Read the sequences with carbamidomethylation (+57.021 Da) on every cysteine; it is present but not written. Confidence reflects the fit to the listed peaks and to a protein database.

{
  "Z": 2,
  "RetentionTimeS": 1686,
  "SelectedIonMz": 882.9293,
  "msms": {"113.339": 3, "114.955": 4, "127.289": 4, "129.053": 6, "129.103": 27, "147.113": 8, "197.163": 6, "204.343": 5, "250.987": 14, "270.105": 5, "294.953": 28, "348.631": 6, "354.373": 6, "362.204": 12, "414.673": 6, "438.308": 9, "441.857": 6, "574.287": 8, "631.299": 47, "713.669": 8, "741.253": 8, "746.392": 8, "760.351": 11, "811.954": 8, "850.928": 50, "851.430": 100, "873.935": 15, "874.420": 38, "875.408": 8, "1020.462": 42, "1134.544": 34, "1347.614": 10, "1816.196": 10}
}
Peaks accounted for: 129.103 y1-H2O, 147.113 y1, 362.204 y3, 438.308 b4-CH4SO, 574.287 y5, 631.299 y6, 760.351 y7, 850.928 precursor-CH4SO^2, 851.430 precursor-CH4SO^2 M+1, 873.935 precursor-H2O^2, 874.420 precursor-NH3^2, 1020.462 y9, 1134.544 b9
Candidate: KLLM(+15.99)ENPYEGPDSQK
Confidence in the match: fairly high
Next best: nothing close
Theoretical neutral mass: 1763.8400 Da
Share of listed intensity explained: 72%
Cleavages seen: 6 of 14
From protein: Sister chromatid cohesion protein DCC1 (DSCC1, Q9BVC3)
Measured neutral mass: 1763.844 Da

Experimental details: Species sampled: Homo sapiens. Digestion was done with trypsin. How were the ions fragmented? By HCD.